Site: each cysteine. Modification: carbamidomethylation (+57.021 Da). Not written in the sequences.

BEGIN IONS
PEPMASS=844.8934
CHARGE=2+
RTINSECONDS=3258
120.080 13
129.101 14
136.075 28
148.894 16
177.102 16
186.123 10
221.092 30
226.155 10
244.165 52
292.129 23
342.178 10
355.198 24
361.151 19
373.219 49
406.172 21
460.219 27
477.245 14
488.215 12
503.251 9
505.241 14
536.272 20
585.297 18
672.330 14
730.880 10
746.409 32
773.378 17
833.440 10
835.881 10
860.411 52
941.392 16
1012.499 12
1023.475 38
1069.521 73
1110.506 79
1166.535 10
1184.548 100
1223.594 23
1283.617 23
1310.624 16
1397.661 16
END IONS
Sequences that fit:
1. GFSSSLSYSTSPDPTR (99%)
Modified residues: none
Formula: C72H109N19O28
Precursor mass error: +2.0 ppm
Intensity explained: 43%
Cleavages seen: 10 of 15
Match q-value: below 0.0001
Source protein: DUF7734 domain-containing protein (KIW84_061282, A0A9D5A471)
Taxon: Pisum sativum
Observed mass: 1687.772 Da
Ion assignments: 120.080 imm F, 136.075 imm Y, 177.102 a2, 292.129 b3, 361.151 b4-H2O, 373.219 y3, 585.297 y5, 672.330 y6, 773.378 y7, 835.881 precursor-H2O++, 860.411 y8, 1023.475 y9, 1110.506 y10, 1223.594 y11, 1310.624 y12, 1397.661 y13

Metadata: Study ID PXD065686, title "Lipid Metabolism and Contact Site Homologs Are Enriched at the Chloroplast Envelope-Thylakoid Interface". The analysed material came from Lathyrus oleraceus. Conditions of this sample: material: chloroplast membrane fraction; extract: sucrose gradient membrane fraction, in-gel tryptic digest. Protease for the digest: trypsin. Analysis was carried out on Orbitrap Eclipse.